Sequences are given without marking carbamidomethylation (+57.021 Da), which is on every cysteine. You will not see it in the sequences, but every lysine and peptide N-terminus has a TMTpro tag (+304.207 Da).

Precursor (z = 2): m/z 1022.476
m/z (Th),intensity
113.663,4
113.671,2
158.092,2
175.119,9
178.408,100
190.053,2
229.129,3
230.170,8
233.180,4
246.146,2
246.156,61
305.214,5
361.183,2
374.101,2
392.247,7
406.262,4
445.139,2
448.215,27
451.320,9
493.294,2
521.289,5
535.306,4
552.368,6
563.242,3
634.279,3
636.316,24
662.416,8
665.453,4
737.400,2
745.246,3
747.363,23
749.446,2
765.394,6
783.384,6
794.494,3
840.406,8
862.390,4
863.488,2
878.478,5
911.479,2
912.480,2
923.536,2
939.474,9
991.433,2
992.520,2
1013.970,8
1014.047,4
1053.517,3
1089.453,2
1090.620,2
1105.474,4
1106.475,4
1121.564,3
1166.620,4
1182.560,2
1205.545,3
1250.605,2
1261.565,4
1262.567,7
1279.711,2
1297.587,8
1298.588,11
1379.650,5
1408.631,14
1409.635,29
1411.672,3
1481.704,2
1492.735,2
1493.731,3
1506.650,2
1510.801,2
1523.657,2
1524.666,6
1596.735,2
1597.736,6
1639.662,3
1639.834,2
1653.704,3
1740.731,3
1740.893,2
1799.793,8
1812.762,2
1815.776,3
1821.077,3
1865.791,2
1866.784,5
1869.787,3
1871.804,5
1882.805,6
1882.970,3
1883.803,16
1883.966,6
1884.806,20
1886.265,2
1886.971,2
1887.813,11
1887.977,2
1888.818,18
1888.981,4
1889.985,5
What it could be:
- SEDFGVNEDLADSDAR (99%)
Modifications: only the fixed ones | Molecular formula: C78[13C]7H131N21[15N]2O35 | Monoisotopic mass: 2042.9353 Da | Matched intensity: 40% | Bond coverage: 15 of 15 | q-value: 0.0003 | Measured neutral mass: 2042.937 Da
Fragment annotation:
y1-NH3: 158.092
y1: 175.119
y2-NH3: 229.129
y2: 246.156
intact tag: 305.214
y3: 361.183
b1: 392.247
y4: 448.215
a2: 493.294
b2: 521.289
y5: 563.242
y6: 634.279
b3: 636.316
y7: 747.363
b4: 783.384
b5: 840.406
y8: 862.390
a6: 911.479
a6 iso1: 912.480
b6: 939.474
y9: 991.433
parent-NH3(2+): 1013.970
b7: 1053.517
y10: 1105.474
y10 iso1: 1106.475
b8: 1182.560
y12: 1261.565
b9: 1297.587
b9 iso1: 1298.588
y13: 1408.631
b11: 1481.704
y14: 1523.657
b12: 1596.735

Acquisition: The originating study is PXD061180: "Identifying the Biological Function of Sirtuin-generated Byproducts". organism=Homo sapiens. Sample details: strain: HCT116; material: cell lysate; extract: soluble fraction after 48-58 °C heat gradient; multiplexed treatments: water control, O-acetyl-ADP-ribose, ADP-ribose, nicotinamide, NAD, AMP (1 mM each). The digest was prepared with trypsin. Setup: Orbitrap Fusion Lumos, HCD.